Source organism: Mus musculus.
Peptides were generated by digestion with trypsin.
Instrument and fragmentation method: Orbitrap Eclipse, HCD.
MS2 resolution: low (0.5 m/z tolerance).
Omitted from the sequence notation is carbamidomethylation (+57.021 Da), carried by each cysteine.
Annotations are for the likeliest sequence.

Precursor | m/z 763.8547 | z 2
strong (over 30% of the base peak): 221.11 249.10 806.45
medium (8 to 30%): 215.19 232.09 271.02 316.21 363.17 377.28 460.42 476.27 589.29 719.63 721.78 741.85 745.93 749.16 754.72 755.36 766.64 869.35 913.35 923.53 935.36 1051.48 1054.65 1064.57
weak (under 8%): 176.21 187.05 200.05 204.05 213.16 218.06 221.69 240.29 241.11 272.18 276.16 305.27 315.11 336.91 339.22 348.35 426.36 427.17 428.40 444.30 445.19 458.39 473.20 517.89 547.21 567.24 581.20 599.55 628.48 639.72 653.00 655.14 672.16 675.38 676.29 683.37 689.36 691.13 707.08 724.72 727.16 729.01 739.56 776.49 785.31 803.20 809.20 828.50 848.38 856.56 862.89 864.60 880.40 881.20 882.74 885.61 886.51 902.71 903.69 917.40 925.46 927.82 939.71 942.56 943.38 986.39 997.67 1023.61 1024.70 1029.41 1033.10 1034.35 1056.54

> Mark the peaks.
[(221.11, "a2"), (232.09, "b2-NH3"), (249.10, "b2"), (276.16, "y2"), (348.35, "b3"), (377.28, "y3"), (445.19, "b4-H2O"), (476.27, "y4"), (589.29, "y5"), (754.72, "parent-H2O++"), (806.45, "y7"), (935.36, "y8"), (1051.48, "b9"), (1064.57, "y9")]

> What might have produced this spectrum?
* TFVDEEGCIVTEK (99%)

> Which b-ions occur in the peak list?
b2, b3 and b9.

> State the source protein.
DNA polymerase delta subunit 3 (Pold3, Q9EQ28), residues 387 to 399.

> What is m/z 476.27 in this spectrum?
Identity of m/z 476.27: y4 - the last 4 residues (VTEK), charge 1+.

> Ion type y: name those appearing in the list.
y2, y3, y4, y5, y7, y8 and y9.